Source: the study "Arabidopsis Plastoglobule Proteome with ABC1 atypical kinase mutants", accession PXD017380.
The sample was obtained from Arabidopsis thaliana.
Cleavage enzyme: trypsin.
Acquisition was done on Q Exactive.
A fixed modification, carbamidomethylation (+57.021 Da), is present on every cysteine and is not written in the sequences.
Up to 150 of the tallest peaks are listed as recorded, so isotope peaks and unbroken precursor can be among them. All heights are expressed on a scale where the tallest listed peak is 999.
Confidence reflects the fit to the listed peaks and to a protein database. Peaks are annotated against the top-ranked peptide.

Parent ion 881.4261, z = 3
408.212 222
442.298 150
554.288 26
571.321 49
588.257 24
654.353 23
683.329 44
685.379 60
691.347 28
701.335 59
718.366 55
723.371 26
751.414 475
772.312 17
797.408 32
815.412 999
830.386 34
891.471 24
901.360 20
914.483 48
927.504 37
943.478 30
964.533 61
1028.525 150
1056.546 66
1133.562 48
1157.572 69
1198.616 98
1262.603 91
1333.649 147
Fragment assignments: 571.32 -> y5; 718.37 -> y6; 815.41 -> y7; 408.21 -> y7²⁺; 914.48 -> y8; 1028.53 -> y9; 1157.57 -> y10; 685.38 -> b6; 927.50 -> b8; 1056.55 -> b9; 554.29 -> y5-NH3; 701.34 -> y6-NH3; 751.41 -> y7-CH4SO; 797.41 -> y7-H2O
Peptide matches:
1. LISELEELEGENEENVPM[Oxidation]EPGIR - 0.90
Elemental formula: C111H180N28O44S
Mass error: +5.1 ppm
Cleavages seen: 9 of 22
Protein's organism: Arabidopsis thaliana
Precursor neutral mass: 2641.256 Da